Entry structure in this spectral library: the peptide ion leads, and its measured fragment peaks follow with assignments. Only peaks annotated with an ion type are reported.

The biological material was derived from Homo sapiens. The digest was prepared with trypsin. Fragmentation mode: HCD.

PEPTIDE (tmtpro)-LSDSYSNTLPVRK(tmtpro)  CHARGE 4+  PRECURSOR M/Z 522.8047
136.08 100 immonium Y
169.13 2 internal PV-CO
175.07 1 internal SD-CO
185.06 2 internal SD-H2O
197.13 2 internal PV
202.08 3 internal SN
203.07 2 internal SD
216.10 2 internal NT
223.11 7 internal SY-CO
251.10 2 internal SY
285.12 2 internal SNT-H2O
303.13 2 internal SNT
304.21 2 y2++
305.21 12 tag ion
390.30 4 a1+
393.76 3 y4-NH3++
402.28 14 y4++
418.30 14 b1+
451.32 8 y1+
458.82 9 y5++
487.32 4 b2-H2O+
500.33 2 y6-H2O++
505.33 9 b2+
509.34 11 y6++
557.36 2 y7-H2O++
557.85 4 y7-NH3++
566.36 17 y7++
600.87 4 y8-H2O++
601.37 9 y8-NH3++
602.35 2 b3-H2O+
609.88 34 y8++
620.36 35 b3+
679.39 6 a4+
682.40 2 y9-H2O++
682.90 2 y9-NH3++
689.38 17 b4-H2O+
689.46 2 y3-NH3+
691.41 4 y9++
707.39 33 b4+
734.92 2 y10++
786.52 5 y4-NH3+
803.54 2 y4+
842.46 2 a5+
870.45 3 b5+
Est. probability: 99%

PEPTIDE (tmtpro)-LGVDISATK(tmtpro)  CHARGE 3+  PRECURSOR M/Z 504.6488
157.10 2 internal GV
159.08 4 internal SA
183.11 4 internal IS-H2O
201.12 13 internal IS
215.10 3 internal VD
267.68 3 y2-H2O++
272.12 3 internal GVD
276.69 4 y2++
298.14 7 internal DIS-H2O
303.20 5 y3-H2O++
305.22 13 tag ion
316.15 2 internal DIS
346.72 3 y4-H2O++
390.30 3 a1+
418.30 18 b1+
451.32 64 y1+
475.32 32 b2+
534.36 3 y2-H2O+
539.31 4 y8-NH3++
546.39 6 a3+
552.37 46 y2+
574.39 25 b3+
605.39 6 y3-H2O+
623.40 11 y3+
689.42 100 b4+
692.43 8 y4-H2O+
710.44 12 y4+
802.50 7 b5+
871.52 8 b6-H2O+
889.53 2 b6+
Est. probability: 99%

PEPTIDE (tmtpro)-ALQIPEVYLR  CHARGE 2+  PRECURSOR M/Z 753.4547
112.09 17 immonium R-NH3
136.08 59 immonium Y
158.09 16 y1-NH3+
175.12 100 y1+
271.18 14 y2-NH3+
288.20 13 y2+
305.21 36 tag ion
326.17 24 internal PEV
348.26 11 a1+
376.25 34 b1+
452.29 10 internal LQIP
489.23 12 internal PEVY
489.34 29 b2+
550.33 28 y4+
602.32 8 internal PEVYL
617.39 65 b3+
730.48 44 b4+
759.40 14 y6-NH3+
776.43 43 y6+
889.51 14 y7+
956.58 11 b6+
1017.57 15 y8+
1130.66 22 y9+
Est. probability: 99%

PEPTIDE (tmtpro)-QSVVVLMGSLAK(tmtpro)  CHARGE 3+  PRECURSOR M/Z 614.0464
173.13 4 internal SL-CO
183.11 11 internal SL-H2O
185.16 3 internal VL-CO
189.07 3 internal MG
201.12 4 internal SL
213.16 2 internal VL
217.14 6 internal LM-CO
245.13 3 internal LM
258.09 7 internal MGS-H2O
276.10 2 internal MGS
302.15 3 internal LMG
305.22 10 tag ion
433.27 7 b1+
451.32 48 y1+
502.30 4 b2-H2O+
520.31 11 b2+
522.36 70 y2+
591.38 5 a3+
601.36 6 b3-H2O+
619.37 53 b3+
635.44 9 y3+
690.45 3 a4+
701.42 9 b4-NH3+
718.44 100 b4+
722.47 9 y4+
761.48 4 y5-H2O+
779.49 21 y5+
789.52 3 a5+
817.51 81 b5+
910.53 6 y6+
930.59 26 b6+
1023.62 2 y7+
1061.64 3 b7+
1187.68 5 b9-H2O+
Est. probability: 99%

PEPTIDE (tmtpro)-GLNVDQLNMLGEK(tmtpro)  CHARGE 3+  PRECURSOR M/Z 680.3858
215.10 9 internal VD
218.10 5 internal NM-CO
228.13 10 internal LN
244.09 22 internal DQ
246.09 8 internal NM
305.22 14 tag ion
329.14 3 internal NVD
343.16 5 internal VDQ
356.19 3 internal QLN
359.18 4 internal LNM
362.24 13 b1+
447.33 10 a2+
451.32 62 y1+
475.32 26 b2+
561.37 4 a3+
562.35 4 y2-H2O+
580.36 20 y2+
589.36 100 b3+
619.37 5 y3-H2O+
637.38 93 y3+
660.44 8 a4+
688.43 47 b4+
750.47 30 y4+
786.44 2 b5-NH3+
803.46 57 b5+
881.51 6 y5+
882.51 6 y5+ isotope
903.52 6 a6+
914.50 3 b6-NH3+
931.52 48 b6+
995.55 5 y6+
1044.60 5 b7+
1045.61 6 b7+ isotope
1158.65 5 b8+
1159.65 7 b8+ isotope
Est. probability: 99%

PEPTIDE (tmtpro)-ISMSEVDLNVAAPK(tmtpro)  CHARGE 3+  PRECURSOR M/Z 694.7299
141.10 2 internal AP-CO
143.12 1 internal VA-CO
169.10 2 internal AP
171.11 3 internal VA
186.12 6 internal NV-CO
187.11 1 internal VD-CO
189.09 1 internal SE-CO
199.07 6 internal SE-H2O
201.12 12 internal EV-CO
211.11 2 internal EV-H2O
214.12 5 internal NV
215.10 7 internal VD
217.08 6 internal SE
228.13 7 internal LN
229.12 6 internal EV
274.69 12 y2++
285.16 3 internal NVA
305.22 9 tag ion
316.15 1 internal SEV
326.13 3 internal EVD-H2O
327.20 2 internal LNV
328.19 1 internal VDL
343.16 5 internal DLN
344.14 3 internal EVD
390.30 5 a1+
418.30 18 b1+
431.18 4 internal SEVD
442.23 2 internal VDLN
451.32 24 y1+
487.32 2 b2-H2O+
505.33 10 b2+
530.37 1 y2-H2O+
548.37 100 y2+
601.40 2 y3-H2O+
608.37 3 a3+
618.36 3 b3-H2O+
619.41 20 y3+
636.37 26 b3+
690.45 24 y4+
705.39 12 b4-H2O+
723.40 19 b4+
789.52 3 y5+
824.45 5 a5+
834.44 7 b5-H2O+
852.45 64 b5+
903.56 2 y6+
923.52 2 a6+
933.51 2 b6-H2O+
951.51 15 b6+
1048.53 4 b7-H2O+
1066.54 68 b7+
1179.63 7 b8+
1293.67 6 b9+
Est. probability: 99%